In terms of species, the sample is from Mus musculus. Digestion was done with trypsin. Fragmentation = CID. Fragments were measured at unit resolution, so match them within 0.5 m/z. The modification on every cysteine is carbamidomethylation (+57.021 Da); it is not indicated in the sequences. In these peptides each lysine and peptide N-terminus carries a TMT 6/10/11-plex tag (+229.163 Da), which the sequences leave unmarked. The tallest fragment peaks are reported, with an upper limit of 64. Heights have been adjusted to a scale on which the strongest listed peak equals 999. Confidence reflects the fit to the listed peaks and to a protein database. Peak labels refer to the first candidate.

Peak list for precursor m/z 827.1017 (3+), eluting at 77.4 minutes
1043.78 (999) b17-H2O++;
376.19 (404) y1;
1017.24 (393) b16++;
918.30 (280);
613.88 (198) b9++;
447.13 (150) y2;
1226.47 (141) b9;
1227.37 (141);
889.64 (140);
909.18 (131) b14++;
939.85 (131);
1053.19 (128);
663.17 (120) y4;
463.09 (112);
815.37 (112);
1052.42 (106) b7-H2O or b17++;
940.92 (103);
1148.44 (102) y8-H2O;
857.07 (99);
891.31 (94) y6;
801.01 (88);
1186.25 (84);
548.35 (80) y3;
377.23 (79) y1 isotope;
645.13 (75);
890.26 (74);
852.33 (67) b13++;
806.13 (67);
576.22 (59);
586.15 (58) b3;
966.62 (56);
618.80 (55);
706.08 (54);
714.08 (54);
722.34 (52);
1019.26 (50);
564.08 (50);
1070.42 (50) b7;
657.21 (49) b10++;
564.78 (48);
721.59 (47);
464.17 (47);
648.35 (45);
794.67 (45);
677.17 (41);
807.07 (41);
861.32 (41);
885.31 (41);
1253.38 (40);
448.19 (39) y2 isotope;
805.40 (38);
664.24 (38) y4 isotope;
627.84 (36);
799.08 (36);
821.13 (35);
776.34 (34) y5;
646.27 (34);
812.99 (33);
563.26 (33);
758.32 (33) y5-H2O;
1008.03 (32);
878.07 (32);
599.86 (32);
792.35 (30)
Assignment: CPVQLNEGVSFQDLDTAK (99%)
Modified residues: only the fixed ones | Matched intensity: 54% | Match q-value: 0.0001 | Species: Mus musculus | Order not shown by the fragments: C1-V3, Q4-E7, G8-V9, F11-Q12